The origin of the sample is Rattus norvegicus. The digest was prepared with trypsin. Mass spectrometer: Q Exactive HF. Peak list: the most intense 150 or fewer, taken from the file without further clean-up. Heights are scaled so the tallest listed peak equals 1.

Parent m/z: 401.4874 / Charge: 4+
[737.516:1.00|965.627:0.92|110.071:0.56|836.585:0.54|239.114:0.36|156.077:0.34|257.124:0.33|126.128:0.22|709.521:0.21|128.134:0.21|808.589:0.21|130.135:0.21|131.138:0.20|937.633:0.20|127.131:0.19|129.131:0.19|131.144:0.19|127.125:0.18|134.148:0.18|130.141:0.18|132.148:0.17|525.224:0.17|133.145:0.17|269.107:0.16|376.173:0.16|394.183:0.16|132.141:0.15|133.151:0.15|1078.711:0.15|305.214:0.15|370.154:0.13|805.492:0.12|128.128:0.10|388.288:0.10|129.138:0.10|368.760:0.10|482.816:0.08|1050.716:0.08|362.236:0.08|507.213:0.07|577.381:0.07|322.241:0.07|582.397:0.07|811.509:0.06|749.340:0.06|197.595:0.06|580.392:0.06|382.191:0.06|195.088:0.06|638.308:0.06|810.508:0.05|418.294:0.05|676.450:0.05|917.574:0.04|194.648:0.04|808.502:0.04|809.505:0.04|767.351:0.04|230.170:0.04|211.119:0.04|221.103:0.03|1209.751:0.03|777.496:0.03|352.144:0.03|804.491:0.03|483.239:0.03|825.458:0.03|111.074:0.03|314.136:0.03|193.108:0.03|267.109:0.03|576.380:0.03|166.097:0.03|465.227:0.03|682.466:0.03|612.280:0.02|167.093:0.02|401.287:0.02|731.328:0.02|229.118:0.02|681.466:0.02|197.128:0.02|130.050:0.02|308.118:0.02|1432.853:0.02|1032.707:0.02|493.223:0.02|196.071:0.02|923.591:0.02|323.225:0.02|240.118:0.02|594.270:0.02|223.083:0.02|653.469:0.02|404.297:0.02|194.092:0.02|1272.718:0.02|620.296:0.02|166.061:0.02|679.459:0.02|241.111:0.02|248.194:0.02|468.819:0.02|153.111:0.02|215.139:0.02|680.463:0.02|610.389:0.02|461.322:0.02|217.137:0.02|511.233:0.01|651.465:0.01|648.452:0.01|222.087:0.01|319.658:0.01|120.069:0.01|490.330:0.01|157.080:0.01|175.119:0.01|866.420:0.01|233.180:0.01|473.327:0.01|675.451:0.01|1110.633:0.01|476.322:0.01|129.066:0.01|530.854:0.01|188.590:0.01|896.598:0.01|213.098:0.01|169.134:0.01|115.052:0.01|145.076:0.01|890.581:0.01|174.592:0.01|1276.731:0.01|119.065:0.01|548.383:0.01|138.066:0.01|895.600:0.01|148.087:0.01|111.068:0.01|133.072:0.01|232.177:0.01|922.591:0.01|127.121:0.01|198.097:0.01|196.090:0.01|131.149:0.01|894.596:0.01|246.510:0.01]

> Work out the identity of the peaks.
imm H 110.07; imm H 13C 111.07; reporter 126.13; reporter 127.12; reporter 127.13; reporter 127.13; reporter 128.13; reporter 128.13; reporter 129.13; reporter 129.14; reporter 130.14; reporter 130.14; reporter 131.14; reporter 131.14; reporter 131.15; reporter 132.14; reporter 132.15; reporter 133.15; reporter 133.15; reporter 134.15; y(1)-H2O 138.07; y(1) 156.08; y(1) 13C 157.08; y(3)-H2O++ 188.59; y(3)++ 197.60; y(3)++ 13C 198.10; int VE 229.12; y(2)-H2O 239.11; y(2)-H2O 13C 240.12; int MH-CO 241.11; y(2) 257.12; int MH 269.11; cleaved tag 305.21; y(5)++ 319.66; int MHT-H2O 352.14; int MHT 370.15; y(3)-H2O 376.17; int IMH 382.19; y(3) 394.18; int IMHT 483.24; y(4)-H2O 507.21; int EIMH 511.23; y(4) 525.22; b(4)-H2O++ 530.85; y(5)-H2O 620.30; y(5) 638.31; a(1) 709.52; b(1) 737.52; y(6)-H2O 749.34; y(6) 767.35; a(2) 808.59; b(2) 836.59; y(7) 866.42; a(3) 937.63; b(3) 965.63; a(4) 1050.72; b(4) 1078.71; b(5) 1209.75

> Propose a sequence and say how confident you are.
[TMTpro]-K[TMTpro]VEIMHTH
Assignment confidence: very strong, 99%

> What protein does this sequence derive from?
Neurobeachin (Nbea, A0A8I6AP41), residues 773 to 780.

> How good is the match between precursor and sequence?
By calculation the m/z is 401.4875, which means an error of -0.2 ppm.

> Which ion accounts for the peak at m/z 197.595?
The annotation at m/z 197.595 is y(3)++, which stands for the last 3 residues (HTH), charge 2+.